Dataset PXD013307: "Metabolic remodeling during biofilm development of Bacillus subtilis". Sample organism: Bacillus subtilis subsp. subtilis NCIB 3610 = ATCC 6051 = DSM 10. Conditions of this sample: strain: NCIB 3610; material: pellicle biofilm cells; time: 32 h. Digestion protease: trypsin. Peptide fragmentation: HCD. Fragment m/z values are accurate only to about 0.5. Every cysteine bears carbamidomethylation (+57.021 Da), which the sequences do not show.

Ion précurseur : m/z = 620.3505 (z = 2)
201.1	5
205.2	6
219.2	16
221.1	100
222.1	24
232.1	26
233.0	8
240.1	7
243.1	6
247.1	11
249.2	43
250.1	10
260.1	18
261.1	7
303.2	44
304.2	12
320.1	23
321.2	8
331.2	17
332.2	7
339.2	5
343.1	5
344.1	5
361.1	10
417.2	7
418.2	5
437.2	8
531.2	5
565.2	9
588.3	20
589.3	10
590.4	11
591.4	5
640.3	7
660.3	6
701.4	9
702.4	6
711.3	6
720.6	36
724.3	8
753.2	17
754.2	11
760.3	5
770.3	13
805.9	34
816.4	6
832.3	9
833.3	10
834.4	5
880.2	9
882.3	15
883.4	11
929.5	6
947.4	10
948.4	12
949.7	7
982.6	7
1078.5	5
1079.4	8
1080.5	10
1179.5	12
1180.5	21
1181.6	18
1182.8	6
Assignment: VFLGVFLAAM[Oxidation]R - 90%
Monoisotopic mass: 1238.6846 Da | Share of listed intensity explained: 6% | Backbone bonds with an ion: 4 of 10 | Source protein: Sulfate adenylyltransferase (sat, O34764) | Protein positions: 244-254
Peak identities: a2 = 219.2, b2 = 247.1, b4 = 417.2, y6 = 724.3, y8 = 880.2